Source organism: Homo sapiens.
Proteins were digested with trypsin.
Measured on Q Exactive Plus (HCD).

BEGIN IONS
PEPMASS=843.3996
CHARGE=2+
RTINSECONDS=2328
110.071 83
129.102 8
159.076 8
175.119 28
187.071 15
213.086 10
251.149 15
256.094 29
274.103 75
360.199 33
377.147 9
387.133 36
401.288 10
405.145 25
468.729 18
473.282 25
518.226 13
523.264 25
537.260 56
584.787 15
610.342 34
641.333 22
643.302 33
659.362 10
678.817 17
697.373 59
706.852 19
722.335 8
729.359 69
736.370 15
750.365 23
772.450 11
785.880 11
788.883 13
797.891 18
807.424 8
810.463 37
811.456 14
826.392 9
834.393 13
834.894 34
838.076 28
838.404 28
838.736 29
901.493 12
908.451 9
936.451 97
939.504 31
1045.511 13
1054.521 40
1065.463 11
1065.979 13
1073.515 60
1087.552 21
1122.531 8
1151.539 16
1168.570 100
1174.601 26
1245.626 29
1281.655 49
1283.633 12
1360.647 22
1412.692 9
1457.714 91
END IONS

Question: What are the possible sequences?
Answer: {"DASMLNDELSHINAR": "99%"}

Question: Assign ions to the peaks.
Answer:
175.12,y1 +R
360.20,y3 +NA
473.28,y4 +I
610.34,y5 +H
697.37,y6 +S
810.46,y7 +L
939.50,y8 +E
1054.52,y9 +D
1168.57,y10 +N
584.79,y10^2
1281.66,y11 +L
641.33,y11^2
1412.69,y12 +M
706.85,y12^2
750.37,y13^2 +S
785.88,y14^2 +A
187.07,b2 +DA
274.10,b3 +S
405.15,b4 +M
518.23,b5 +L
1151.54,y10-17
256.09,b3-18
387.13,b4-18
159.08,a2
377.15,a4
834.39,p-18^2
834.89,p-17^2
251.15,int. HI
110.07,immonium H

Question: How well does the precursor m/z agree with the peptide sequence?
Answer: The theoretical value, m/z 843.3992, yields a relative error of +0.5 ppm.